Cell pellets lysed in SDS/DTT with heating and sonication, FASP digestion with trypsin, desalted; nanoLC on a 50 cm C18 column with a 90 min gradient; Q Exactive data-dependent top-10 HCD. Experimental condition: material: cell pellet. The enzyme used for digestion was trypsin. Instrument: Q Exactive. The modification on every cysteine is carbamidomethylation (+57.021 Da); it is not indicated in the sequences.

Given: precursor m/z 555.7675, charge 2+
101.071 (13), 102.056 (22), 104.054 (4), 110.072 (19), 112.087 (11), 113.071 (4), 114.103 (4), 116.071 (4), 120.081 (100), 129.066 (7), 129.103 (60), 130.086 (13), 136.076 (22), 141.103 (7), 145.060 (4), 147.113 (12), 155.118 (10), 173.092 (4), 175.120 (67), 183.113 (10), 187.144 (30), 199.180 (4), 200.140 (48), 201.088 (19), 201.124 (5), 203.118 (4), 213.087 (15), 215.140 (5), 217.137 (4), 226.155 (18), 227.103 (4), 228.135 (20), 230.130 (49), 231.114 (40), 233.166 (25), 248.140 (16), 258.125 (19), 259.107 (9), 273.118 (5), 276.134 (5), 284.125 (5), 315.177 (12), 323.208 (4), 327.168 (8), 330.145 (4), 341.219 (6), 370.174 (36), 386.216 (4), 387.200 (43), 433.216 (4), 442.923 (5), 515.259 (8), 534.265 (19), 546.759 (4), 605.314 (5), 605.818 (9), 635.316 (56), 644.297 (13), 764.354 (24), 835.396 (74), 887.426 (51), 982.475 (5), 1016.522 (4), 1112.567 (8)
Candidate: QFAETFPDR [0.99]
Modified residues: none | Molecular formula: C50H71N13O16 | Theoretical neutral mass: 1109.5142 Da | Precursor mass error: +5.6 ppm | Matched intensity: 50% | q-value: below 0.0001 | Precursor neutral mass: 1109.520 Da | Order not shown by the fragments: P7-D8
Fragment ions: {"y1+": 175.120, "y3+": 387.200, "y4+": 534.265, "y5+": 635.316, "y6+": 764.354, "y7+": 835.396, "y8+": 982.475, "b2+": 276.134, "y2-NH3+": 273.118, "y3-NH3+": 370.174, "b2-H2O+": 258.125, "b2-NH3+": 259.107, "b3-NH3+": 330.145, "a1+": 101.071, "a2+": 248.140, "precursor-H2O++": 546.759, "int AE-CO": 173.092, "int AE": 201.088, "int PD": 213.087, "E immonium": 102.056, "R-NH3 immonium": 112.087, "F immonium": 120.081}
Further peaks fit a co-eluting peptide: NILLPPKPEVEGSNR, charge 3, m/z 554.98; its peaks: b2+ 228.135, b3+ 341.219, y4+ 433.216, y8+ 887.426, y10+ 1112.567